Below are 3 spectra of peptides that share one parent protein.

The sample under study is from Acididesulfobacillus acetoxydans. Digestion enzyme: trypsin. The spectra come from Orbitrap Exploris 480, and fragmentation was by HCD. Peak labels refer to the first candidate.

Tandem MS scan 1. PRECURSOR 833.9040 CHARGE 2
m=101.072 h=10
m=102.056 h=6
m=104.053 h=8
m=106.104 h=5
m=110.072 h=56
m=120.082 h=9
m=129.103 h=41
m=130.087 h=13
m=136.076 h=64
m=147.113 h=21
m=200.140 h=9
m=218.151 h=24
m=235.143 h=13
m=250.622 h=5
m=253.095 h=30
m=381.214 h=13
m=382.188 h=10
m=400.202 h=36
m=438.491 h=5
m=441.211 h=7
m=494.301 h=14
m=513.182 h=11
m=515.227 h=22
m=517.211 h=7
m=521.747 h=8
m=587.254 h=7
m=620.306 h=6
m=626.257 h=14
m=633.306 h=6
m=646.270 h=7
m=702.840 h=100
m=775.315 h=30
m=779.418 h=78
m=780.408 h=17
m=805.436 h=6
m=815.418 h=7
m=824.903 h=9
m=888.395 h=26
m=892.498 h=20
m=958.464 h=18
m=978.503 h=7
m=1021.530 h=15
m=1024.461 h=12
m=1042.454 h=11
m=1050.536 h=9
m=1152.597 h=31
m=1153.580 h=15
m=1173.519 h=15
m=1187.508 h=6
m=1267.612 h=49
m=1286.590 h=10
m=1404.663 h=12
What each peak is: 147.113 is y1, 218.151 is y2, 381.214 is y3, 494.301 is y4, 779.418 is y7, 892.498 is y8, 1021.530 is y9, 1152.597 is y10, 1267.612 is y11, 1404.663 is y12, 702.840 is y12^2, 400.202 is b3, 515.227 is b4, 646.270 is b5, 775.315 is b6, 888.395 is b7, 1042.454 is b9, 521.747 is b9^2, 1173.519 is b10, 587.254 is b10^2, 1286.590 is b11, 129.103 is y1-H2O, 130.087 is y1-NH3, 200.140 is y2-H2O, 382.188 is b3-H2O, 1024.461 is b9-H2O, 235.143 is a2, 824.903 is precursor-H2O^2, 253.095 is int HD, 513.182 is int HDME, 633.306 is int PGMLYA, 102.056 is Imm-E, 104.053 is Imm-M, 110.072 is Imm-H, 136.076 is Imm-Y
Possible identities: {"YVHDMELPGMLYAK": "confident, 99%"}

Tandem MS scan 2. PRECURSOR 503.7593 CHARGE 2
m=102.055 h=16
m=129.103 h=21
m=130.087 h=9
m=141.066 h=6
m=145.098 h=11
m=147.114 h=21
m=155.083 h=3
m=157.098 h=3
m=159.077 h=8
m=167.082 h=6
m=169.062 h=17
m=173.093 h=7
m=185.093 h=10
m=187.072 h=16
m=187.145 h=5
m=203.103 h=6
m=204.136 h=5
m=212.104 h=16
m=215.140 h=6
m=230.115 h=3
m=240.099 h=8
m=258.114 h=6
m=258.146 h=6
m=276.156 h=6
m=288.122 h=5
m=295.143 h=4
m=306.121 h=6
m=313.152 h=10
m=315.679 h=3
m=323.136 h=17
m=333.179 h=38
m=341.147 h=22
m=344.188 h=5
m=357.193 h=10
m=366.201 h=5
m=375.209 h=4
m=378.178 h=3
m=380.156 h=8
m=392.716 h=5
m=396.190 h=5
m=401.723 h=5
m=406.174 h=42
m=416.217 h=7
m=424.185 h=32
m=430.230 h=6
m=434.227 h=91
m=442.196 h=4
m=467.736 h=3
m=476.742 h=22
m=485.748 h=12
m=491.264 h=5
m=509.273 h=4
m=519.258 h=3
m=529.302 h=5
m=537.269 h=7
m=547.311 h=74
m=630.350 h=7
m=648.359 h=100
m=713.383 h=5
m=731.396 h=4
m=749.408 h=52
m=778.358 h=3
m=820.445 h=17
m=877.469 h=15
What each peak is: 147.114 is y1, 276.156 is y2, 333.179 is y3, 434.227 is y4, 547.311 is y5, 648.359 is y6, 749.408 is y7, 375.209 is y7^2, 820.445 is y8, 877.469 is y9, 187.072 is b2, 129.103 is y1-H2O, 130.087 is y1-NH3, 258.146 is y2-H2O, 416.217 is y4-H2O, 529.302 is y5-H2O, 630.350 is y6-H2O, 315.679 is y6-H2O^2, 731.396 is y7-H2O, 366.201 is y7-H2O^2, 401.723 is y8-H2O^2, 430.230 is y9-H2O^2, 169.062 is b2-H2O, 240.099 is b3-H2O, 341.147 is b4-H2O, 442.196 is b5-H2O, 102.055 is a1, 159.077 is a2, 230.115 is a3, 145.098 is int AT-CO, 155.083 is int AT-H2O, 173.093 is int AT, 185.093 is int TT-H2O, 187.145 is int TI-CO, 203.103 is int TT, 215.140 is int TI, 288.122 is int TGE
Possible identities: {"EGATTITGEK": "confident, 99%"}

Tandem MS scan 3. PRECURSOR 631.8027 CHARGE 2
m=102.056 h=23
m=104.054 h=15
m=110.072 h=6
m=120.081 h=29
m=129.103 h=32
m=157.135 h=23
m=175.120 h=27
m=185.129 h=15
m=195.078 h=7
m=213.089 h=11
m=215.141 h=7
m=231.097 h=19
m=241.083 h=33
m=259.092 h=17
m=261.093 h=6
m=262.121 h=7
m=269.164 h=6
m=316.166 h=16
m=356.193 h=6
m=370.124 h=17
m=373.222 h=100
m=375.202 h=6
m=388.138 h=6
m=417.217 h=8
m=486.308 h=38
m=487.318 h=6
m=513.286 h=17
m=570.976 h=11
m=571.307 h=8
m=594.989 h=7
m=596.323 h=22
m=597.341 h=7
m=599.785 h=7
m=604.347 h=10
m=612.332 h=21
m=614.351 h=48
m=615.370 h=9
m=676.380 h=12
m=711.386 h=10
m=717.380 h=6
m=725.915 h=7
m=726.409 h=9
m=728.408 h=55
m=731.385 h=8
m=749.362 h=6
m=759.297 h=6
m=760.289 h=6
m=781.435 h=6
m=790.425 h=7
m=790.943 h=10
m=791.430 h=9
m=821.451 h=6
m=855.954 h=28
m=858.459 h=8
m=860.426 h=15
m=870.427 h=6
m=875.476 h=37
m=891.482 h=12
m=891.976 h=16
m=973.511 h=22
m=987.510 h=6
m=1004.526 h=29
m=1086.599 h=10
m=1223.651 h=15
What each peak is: 175.120 is y1, 373.222 is y3, 486.308 is y4, 728.408 is y6, 875.476 is y7, 1004.526 is y8, 259.092 is b2, 388.138 is b3, 356.193 is y3-NH3, 597.341 is y5-NH3, 711.386 is y6-NH3, 858.459 is y7-NH3, 241.083 is b2-H2O, 370.124 is b3-H2O, 759.297 is b6-H2O, 760.289 is b6-NH3, 102.056 is a1, 231.097 is a2, 262.121 is int FN, 120.081 is Imm-F
Possible identities: {"EEEFNQLPTR": "probable, 90%"}
Likely also present: LAMEVKHILENNKAER, charge 3, m/z 632.35; its peaks: 185.129 is b2, 375.202 is y3, 731.385 is y6, 860.426 is y7, 973.511 is y8, 1086.599 is y9, 1223.651 is y10

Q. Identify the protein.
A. 4-hydroxybenzoyl-CoA reductase subunit alpha (DEACI_1597, A0A8S0WN18).

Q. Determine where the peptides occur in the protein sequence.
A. YVHDMELPGMLYAK (40-53), EEEFNQLPTR (297-306), EGATTITGEK (416-425).

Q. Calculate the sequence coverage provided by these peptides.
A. Residue count: 34 covered of 797 total (4%).